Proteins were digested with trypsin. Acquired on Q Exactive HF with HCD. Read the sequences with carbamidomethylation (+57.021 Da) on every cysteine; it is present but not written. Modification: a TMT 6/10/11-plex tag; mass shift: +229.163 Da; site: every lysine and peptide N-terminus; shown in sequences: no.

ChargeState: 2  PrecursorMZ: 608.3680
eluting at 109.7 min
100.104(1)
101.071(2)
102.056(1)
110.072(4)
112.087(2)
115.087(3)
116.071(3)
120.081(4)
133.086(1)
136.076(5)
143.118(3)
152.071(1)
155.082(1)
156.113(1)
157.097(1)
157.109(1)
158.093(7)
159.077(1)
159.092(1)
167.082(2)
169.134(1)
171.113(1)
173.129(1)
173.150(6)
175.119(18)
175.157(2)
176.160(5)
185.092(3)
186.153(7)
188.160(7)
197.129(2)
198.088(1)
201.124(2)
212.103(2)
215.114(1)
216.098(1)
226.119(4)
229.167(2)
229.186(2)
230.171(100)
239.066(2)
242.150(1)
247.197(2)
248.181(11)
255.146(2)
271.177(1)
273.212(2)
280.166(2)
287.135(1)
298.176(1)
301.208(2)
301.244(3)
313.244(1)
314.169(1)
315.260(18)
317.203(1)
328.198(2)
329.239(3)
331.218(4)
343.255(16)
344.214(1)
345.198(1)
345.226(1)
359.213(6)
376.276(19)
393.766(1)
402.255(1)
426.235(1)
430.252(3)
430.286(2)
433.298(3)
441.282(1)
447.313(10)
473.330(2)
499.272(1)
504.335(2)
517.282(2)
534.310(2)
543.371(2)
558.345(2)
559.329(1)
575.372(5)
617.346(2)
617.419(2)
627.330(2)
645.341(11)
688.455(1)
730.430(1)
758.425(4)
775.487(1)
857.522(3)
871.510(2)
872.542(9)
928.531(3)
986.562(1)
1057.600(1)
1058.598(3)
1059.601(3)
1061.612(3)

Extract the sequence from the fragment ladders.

For the precursor at m/z 608.3680 in charge state 2+, the neutral mass is 1214.721 Da.

y ladder, read from the C-terminal end, beginning with water plus a proton (19.018):
y1 175.119: +156.101 = R
y3 345.226: +170.107 = possibly A + V, or G + L/I
y(n) 857.522: +512.296 = an unassigned stretch
From the end of the y ladder to the whole peptide (MH+): 358.21 = E with the terminal +229.16

b series read N-terminus first; origin at a proton (1.007):
b1 359.213: +358.206 = E with the terminal +229.16
b2 430.252: +71.039 = A
b3 517.282: +87.030 = S
b4 645.341: +128.059 = Q
b5 758.425: +113.084 = L/I
b6 871.510: +113.085 = L/I
b7 928.531: +57.021 = G
Last b ion to whole peptide (MH+, less water): 269.19 = possibly L/I + R

Between the cleavages of b 928.531 and y 175.119, by the precursor mass: 113.09 = L/I

The matching peptide is EASQILGIR; 1214.719 Da is its calculated mass. The masses do not tell L from I, so that choice is not read from the ladders.

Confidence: confident, 99%
Interpreted peaks: 175.12 y1, 345.23 y3, 857.52 y8, 359.21 b1, 430.25 b2, 517.28 b3, 645.34 b4, 758.43 b5, 871.51 b6, 928.53 b7, 157.11 y1-H2O, 158.09 y1-NH3, 271.18 y2-NH3, 328.20 y3-NH3, 441.28 y4-NH3, 499.27 b3-H2O, 627.33 b4-H2O, 331.22 a1, 402.26 a2, 617.35 a4, 730.43 a5, 101.07 immonium Q, 102.06 immonium E, 112.09 immonium R-NH3, 230.17 whole tag
Probably mixed in: LPSIQAK (2+, m/z 607.90): 376.28 y1, 447.31 y2, 575.37 y3, 688.46 y4, 775.49 y5, 872.54 y6